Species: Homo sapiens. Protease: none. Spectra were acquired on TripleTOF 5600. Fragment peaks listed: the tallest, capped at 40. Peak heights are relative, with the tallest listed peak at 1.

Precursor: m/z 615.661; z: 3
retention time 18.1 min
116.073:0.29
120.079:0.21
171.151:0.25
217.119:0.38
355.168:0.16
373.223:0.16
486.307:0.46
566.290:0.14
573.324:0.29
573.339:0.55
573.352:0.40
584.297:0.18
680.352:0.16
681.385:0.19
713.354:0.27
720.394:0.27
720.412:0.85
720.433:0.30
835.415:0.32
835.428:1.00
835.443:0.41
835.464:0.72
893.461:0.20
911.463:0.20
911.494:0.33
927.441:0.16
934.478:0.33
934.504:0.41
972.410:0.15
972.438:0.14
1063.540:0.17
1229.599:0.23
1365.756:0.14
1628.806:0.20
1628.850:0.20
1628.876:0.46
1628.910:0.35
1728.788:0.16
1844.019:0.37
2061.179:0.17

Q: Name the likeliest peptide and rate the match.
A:
* VVKEGPATEVDFSLRPT (very high)

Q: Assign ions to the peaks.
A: Imm-F (120.08), a2 (171.15), y2 (217.12), internal-EGPA (355.17), y3 (373.22), y4 (486.31), y5 (573.34), b13²⁺ (680.35), b7 (681.39), y6 (720.41), y7 (835.43), b9-H2O (893.46), b9 (911.49), y8 (934.50), y9 (1063.54), y15-H2O (1628.81), b15 (1628.88)

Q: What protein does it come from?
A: Carboxypeptidase D (CPD, O75976), residues 446 to 462.

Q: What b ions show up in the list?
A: b7, b9, b13 and b15.

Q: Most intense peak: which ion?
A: m/z 835.428 is assigned as y7, that is, the last 7 residues (DFSLRPT), charge 1+.